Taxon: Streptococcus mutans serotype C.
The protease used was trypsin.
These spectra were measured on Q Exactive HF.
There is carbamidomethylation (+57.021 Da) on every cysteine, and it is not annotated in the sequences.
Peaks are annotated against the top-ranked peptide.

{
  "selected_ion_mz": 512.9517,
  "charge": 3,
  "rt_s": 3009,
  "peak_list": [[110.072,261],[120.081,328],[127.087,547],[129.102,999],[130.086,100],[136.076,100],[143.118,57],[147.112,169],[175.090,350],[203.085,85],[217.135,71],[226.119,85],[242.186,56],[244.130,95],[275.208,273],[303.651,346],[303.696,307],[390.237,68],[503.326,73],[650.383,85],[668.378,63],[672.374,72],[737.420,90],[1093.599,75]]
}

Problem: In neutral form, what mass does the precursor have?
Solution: M = (m/z − 1.00728) × 3 = 1535.833 Da.

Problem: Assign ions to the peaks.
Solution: y1 +K at 147.112 | y2 +K at 275.208 | y3 +D at 390.237 | y4 +I at 503.326 | y5 +F at 650.383 | y6 +S at 737.420 | y9 +EVQ at 1093.599 | b2 +AM at 203.085 | b6 at 672.374 | y1-H2O at 129.102 | y1-NH3 at 130.086 | a2 at 175.090 | imm(F) at 120.081

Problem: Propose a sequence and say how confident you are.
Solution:
- AMIKEVQSFIDKK | very high

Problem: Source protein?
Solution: Siderophore ABC transporter substrate-binding protein (IGS65_003235, A0AAX1K482), residues 326 to 338.